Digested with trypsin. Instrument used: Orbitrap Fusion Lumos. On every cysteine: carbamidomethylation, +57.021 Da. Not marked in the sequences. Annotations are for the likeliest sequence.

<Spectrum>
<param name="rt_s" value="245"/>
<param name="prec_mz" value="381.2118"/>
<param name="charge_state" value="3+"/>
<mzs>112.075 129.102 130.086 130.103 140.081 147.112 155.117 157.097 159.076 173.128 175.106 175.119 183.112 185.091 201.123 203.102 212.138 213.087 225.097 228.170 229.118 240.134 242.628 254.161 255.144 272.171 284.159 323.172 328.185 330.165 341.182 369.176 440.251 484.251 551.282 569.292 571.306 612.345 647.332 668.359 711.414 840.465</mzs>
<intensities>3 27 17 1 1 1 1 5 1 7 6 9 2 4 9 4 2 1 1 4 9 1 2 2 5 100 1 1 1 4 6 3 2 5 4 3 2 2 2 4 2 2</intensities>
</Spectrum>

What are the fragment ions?
y_1 at 175.119; y_2 at 272.171; y_4 at 484.251; y_4²⁺ at 242.628; y_5 at 612.345; y_6 at 711.414; b_2 at 203.102; y_2-H2O at 254.161; y_2-NH3 at 255.144; b_2-H2O at 185.091; b_3-H2O at 284.159; a_2 at 175.106; int. TV-CO at 173.128; int. TV-H2O at 183.112; int. TV at 201.123; int. PD at 213.087; int. VK at 228.170; int. VE at 229.118; int. VEV at 328.185; int. TVE at 330.165; int. KPD at 341.182; int. VKPD at 440.251

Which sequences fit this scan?
TTVEVKPDPR 99%

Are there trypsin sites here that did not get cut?
No, none.

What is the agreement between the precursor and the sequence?
Referenced to the computed m/z of 381.2119, the error is -0.3 ppm.

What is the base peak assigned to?
m/z 272.171 = y_2; the last 2 residues (PR), charge 1+.